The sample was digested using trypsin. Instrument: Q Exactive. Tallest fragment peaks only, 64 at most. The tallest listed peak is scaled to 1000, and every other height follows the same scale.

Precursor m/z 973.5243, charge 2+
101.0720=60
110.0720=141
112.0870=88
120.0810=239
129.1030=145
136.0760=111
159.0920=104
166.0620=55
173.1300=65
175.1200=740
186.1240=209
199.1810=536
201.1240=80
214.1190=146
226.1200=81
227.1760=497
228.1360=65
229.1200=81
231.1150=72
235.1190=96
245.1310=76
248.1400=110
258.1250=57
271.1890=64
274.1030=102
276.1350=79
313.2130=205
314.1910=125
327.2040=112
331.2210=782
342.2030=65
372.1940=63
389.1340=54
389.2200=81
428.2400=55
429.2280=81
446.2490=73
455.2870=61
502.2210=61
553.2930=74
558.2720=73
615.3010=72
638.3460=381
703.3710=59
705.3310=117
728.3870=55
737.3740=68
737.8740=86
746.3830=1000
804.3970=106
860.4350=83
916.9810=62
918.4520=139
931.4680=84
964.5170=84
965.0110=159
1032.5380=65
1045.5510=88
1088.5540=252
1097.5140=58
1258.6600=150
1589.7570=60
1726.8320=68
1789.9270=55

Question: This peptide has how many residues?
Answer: 17 residues.

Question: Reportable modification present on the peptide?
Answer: No modification to report.

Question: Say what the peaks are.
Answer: 175.1200 y1 | 331.2210 y2 | 446.2490 y3 | 553.2930 y9^2 | 638.3460 y11^2 | 746.3830 y13^2 | 860.4350 y15^2 | 916.9810 y16^2 | 227.1760 b2 | 455.2870 b4 | 728.3870 b7 | 313.2130 y2-18 | 314.1910 y2-17 | 428.2400 y3-18 | 705.3310 y5-17 | 804.3970 y6-17 | 918.4520 y7-17 | 1088.5540 y9-17 | 1258.6600 y11-17 | 737.3740 y13-18^2 | 737.8740 y13-17^2 | 1589.7570 y14-17 | 199.1810 a2 | 964.5170 precursor-18^2 | 965.0110 precursor-17^2 | 186.1240 int(NV-28) | 201.1240 int(LD-28) | 214.1190 int(NV) | 228.1360 int(LN) | 229.1200 int(LD) | 274.1030 int(SEG) | 327.2040 int(LNV) | 342.2030 int(LLD) | 389.1340 int(DSEG) | 112.0870 imm. R-17 | 120.0810 imm. F

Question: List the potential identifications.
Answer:
1. LLLDSEGLGLNVFEDRR [high, 99%]